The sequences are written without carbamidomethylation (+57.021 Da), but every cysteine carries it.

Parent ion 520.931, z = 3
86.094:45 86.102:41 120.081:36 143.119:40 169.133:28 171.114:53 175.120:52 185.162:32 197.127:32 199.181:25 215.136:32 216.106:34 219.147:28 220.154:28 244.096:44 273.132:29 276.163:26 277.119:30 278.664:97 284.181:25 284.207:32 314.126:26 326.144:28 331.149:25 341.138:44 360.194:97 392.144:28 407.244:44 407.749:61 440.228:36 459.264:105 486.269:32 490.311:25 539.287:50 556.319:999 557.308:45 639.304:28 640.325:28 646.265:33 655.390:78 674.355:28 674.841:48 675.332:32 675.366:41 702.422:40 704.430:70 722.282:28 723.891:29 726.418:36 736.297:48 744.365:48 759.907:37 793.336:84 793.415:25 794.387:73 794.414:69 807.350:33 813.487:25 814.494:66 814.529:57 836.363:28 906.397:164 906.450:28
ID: AVIFEDCAVPVANR
Chance of being right: 99%
Next best: n/a
Modifications: only the fixed ones
Molecular formula: C68H109N19O21S
Calculated monoisotopic mass: 1559.7766 Da
Intensity explained: 54%
Bonds covered: 9 of 13
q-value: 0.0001
Measured neutral mass: 1559.771 Da
Ions assigned: y1 175.120, y3 360.194, y4 459.264, y5 556.319, y5²⁺ 278.664, y6 655.390, y7 726.418, y11²⁺ 639.304, b2 171.114, b6 675.332, b8 906.397, y5-NH3 539.287, a2 143.119, internal-VP-CO 169.133, internal-VP 197.127, internal-FE 277.119, internal-FED 392.144, imm(L/I) 86.094, imm(F) 120.081

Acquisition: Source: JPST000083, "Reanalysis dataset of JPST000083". Species: Homo sapiens. Conditions of this sample: strain: 414C2 induced pluripotent stem cell line; material: cells. The sample was digested using trypsin. The instrument in this experiment was TripleTOF 5600.